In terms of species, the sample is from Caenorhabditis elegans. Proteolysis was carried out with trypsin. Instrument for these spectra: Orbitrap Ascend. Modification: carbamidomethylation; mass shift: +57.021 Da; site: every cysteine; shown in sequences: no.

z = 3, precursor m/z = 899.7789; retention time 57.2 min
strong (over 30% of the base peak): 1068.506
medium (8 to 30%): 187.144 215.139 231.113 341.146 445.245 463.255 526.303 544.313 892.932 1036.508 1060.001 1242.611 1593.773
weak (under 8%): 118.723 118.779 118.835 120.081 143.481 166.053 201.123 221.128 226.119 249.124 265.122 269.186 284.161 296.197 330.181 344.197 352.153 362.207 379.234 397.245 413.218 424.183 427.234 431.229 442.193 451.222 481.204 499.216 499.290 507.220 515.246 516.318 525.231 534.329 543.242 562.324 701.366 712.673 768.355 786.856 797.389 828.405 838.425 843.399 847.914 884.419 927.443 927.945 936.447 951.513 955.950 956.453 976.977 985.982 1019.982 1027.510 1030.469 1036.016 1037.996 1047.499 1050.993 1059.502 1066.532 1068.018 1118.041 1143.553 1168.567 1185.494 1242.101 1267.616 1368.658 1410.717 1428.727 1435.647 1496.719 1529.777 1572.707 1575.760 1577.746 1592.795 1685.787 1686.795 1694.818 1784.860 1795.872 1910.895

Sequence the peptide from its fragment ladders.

The precursor sits at m/z 899.7789 with charge 3+, so the neutral mass is 2696.315 Da.

Here is the y series, read from the C-terminus and starting from water plus a proton (19.018):
y1 166.053: +147.035 = M(+15.99)
y2 265.122: +99.069 = V
y3 352.153: +87.031 = S
y4 451.222: +99.069 = V
y6 701.366: +250.144 = a gap consistent with H + L/I
y7 838.425: +137.059 = H
y8 951.513: +113.088 = L/I
y9 1066.532: +115.019 = D
y11 1267.616: +201.084 = a gap consistent with N + S
y12 1368.658: +101.042 = T
y ion 1496.719: +128.061 = a gap consistent with Q, or A + G
y ion 1593.773: +97.054 = P
y ion 1694.818: +101.045 = T
y ion 1795.872: +101.054 = T
y ion 1910.895: +115.023 = D
From the final y ion to the whole peptide (MH+): 786.43 = an unassigned stretch

b series, N-terminal end first, starting from the mass of a proton (1.007):
b2 215.139: +214.132 = a gap consistent with L/I + T
b3 362.207: +147.068 = F
b4 463.255: +101.048 = T
b5 562.324: +99.069 = V

The complement of y 1910.895 lies 225.11 from b 562.324: a gap consistent with P + Q

These singly charged ions give only part of the sequence: [214.132]FTV[225.11]DTTP[128.061]T[201.084]DLH[250.144]VSVM[Oxidation]. Leu and Ile weigh the same, so both are written L.

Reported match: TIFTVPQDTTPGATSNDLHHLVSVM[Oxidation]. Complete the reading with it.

214.132 Da is TI, whose residues add up to 214.132.
225.11 Da is PQ, whose residues add up to 225.111.
128.061 Da is GA, whose residues add up to 128.059.
201.084 Da is SN, whose residues add up to 201.075.
250.144 Da is HL, whose residues add up to 250.143.
Peptide mass: 2696.312 Da (calculated).

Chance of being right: 99%
Peak identities: 166.053 = y(1), 265.122 = y(2), 352.153 = y(3), 451.222 = y(4), 701.366 = y(6), 838.425 = y(7), 951.513 = y(8), 1066.532 = y(9), 1267.616 = y(11), 1368.658 = y(12), 1496.719 = y(14), 1593.773 = y(15), 797.389 = y(15)++, 1694.818 = y(16), 847.914 = y(16)++, 1795.872 = y(17), 1910.895 = y(18), 955.950 = y(18)++, 1019.982 = y(19)++, 1068.506 = y(20)++, 1118.041 = y(21)++, 1168.567 = y(22)++, 1242.101 = y(23)++, 828.405 = y(23)+++, 215.139 = b(2), 362.207 = b(3), 463.255 = b(4), 562.324 = b(5), 201.123 = y(2)-CH4SO, 1529.777 = y(15)-CH4SO, 1575.760 = y(15)-H2O, 1036.508 = y(20)-CH4SO++, 1059.502 = y(20)-H2O++, 1060.001 = y(20)-NH3++, 344.197 = b(3)-H2O, 445.245 = b(4)-H2O, 544.313 = b(5)-H2O, 187.144 = a(2), 534.329 = a(5), 221.128 = internal-FT-CO, 226.119 = internal-PQ, 231.113 = internal-FT-H2O, 249.124 = internal-FT, 341.146 = internal-PQD, 442.193 = internal-PQDT, 543.242 = internal-PQDTT, 120.081 = imm. F, 956.453 = y(18)++ iso1, 1242.611 = y(23)++ iso1